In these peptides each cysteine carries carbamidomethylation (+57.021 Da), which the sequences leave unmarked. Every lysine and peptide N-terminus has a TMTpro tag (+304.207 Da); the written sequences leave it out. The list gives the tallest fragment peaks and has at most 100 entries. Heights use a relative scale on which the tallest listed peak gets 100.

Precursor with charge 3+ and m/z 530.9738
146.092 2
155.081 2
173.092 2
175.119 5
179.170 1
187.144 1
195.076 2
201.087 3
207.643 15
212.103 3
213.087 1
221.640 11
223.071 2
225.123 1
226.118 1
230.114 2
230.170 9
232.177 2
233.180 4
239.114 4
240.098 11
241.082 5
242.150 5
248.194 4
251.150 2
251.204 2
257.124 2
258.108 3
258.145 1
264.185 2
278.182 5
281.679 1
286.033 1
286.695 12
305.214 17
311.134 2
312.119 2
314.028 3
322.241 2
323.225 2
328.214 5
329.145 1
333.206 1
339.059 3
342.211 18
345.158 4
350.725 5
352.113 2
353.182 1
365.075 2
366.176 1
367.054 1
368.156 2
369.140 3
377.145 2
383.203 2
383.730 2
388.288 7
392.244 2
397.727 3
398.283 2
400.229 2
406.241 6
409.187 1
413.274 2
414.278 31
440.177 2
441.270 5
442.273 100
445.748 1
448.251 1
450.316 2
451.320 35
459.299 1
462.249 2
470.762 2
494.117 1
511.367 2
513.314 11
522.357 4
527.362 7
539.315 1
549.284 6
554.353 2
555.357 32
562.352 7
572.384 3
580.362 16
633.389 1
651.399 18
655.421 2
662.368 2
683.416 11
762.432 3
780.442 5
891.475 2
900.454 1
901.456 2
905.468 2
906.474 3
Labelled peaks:
| m/z | ion |
|---|---|
| 173.09 | internal EA-CO |
| 201.09 | internal EA |
| 221.64 | b1 2+ |
| 230.11 | internal QE-CO |
| 240.10 | internal QE-H2O |
| 242.15 | internal LQ |
| 257.12 | internal QQ |
| 258.11 | internal QE |
| 278.18 | b2 2+ |
| 281.68 | y2-H2O 2+ |
| 305.21 | whole tag |
| 311.13 | internal QEA-H2O |
| 329.15 | internal QEA |
| 333.21 | b3-H2O 2+ |
| 342.21 | b3 2+ |
| 397.73 | b4-NH3 2+ |
| 406.24 | b4 2+ |
| 414.28 | a1 |
| 442.27 | b1 |
| 445.75 | y5-H2O 2+ |
| 451.32 | y1 |
| 462.25 | b5-NH3 2+ |
| 470.76 | b5 2+ |
| 527.36 | a2 |
| 555.36 | b2 |
| 562.35 | y2-H2O |
| 580.36 | y2 |
| 633.39 | y3-H2O |
| 651.40 | y3 |
| 655.42 | a3 |
| 683.42 | b3 |
| 762.43 | y4-H2O |
| 780.44 | y4 |
| 891.48 | y5-NH3 |
Likeliest peptide: HLQQEAEK
Certainty: near certain
Other possibilities: none found
Mods: only the fixed ones
Monoisotopic mass: 1589.9023 Da
Precursor mass error: -1.7 ppm
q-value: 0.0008
Protein match: GRB10 interacting GYF protein 1 (Gigyf1, A0ABK0LD97)
Location: 472-479
Protein's organism: Rattus norvegicus
Precursor neutral mass: 1589.900 Da
Order not fixed by the main ion series: none

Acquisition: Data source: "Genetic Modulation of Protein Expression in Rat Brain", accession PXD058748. The sample under study is from Rattus norvegicus. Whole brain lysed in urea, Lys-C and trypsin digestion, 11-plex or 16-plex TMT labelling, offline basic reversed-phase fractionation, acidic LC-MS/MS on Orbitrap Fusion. Sample conditions: material: whole brain. The peptides result from digestion with trypsin. The mass spectrometer used was Orbitrap Fusion, with HCD as the fragmentation method.